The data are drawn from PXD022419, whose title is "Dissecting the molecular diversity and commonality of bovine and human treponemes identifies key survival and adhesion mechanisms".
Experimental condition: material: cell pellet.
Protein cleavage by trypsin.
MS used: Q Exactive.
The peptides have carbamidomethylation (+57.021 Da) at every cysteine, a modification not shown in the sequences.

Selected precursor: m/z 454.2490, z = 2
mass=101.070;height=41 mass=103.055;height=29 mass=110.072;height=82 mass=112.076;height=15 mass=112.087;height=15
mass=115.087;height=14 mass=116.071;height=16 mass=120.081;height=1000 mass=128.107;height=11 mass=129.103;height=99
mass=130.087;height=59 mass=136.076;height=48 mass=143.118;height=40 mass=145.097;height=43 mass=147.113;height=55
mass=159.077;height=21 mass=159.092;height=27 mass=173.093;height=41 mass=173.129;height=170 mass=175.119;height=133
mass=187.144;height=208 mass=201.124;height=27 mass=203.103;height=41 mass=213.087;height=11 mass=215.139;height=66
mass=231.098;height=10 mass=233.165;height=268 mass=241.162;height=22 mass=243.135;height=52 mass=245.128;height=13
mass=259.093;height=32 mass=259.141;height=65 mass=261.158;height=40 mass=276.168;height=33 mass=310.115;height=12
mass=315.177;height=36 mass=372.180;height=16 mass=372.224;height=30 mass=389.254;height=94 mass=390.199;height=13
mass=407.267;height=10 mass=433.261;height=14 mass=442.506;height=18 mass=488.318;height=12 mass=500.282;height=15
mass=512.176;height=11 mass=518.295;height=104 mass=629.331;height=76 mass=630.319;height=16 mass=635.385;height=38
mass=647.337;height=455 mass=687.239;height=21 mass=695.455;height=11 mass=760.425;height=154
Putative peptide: FLEELTR [90%]; else FIKEENK [5%]
Different peptides fit this precursor.
Mass error: +2.6 ppm; Share of listed intensity explained: 72%; Bond coverage: 6 of 6; Order not fixed by the main ion series: none
Fragment annotation, taking the likeliest candidate: 112.087 -> Imm-R-17, 120.081 -> Imm-F, 175.119 -> y1, 187.144 -> internal-LT-28, 215.139 -> internal-LT, 231.098 -> internal-EE-28, 233.165 -> a2, 243.135 -> internal-LE, 259.093 -> internal-EE, 259.141 -> y2-17, 261.158 -> b2, 276.168 -> y2, 372.180 -> internal-LEE, 372.224 -> y3-17, 389.254 -> y3, 390.199 -> b3, 500.282 -> y4-18, 518.295 -> y4, 629.331 -> y5-18, 630.319 -> y5-17, 647.337 -> y5, 760.425 -> y6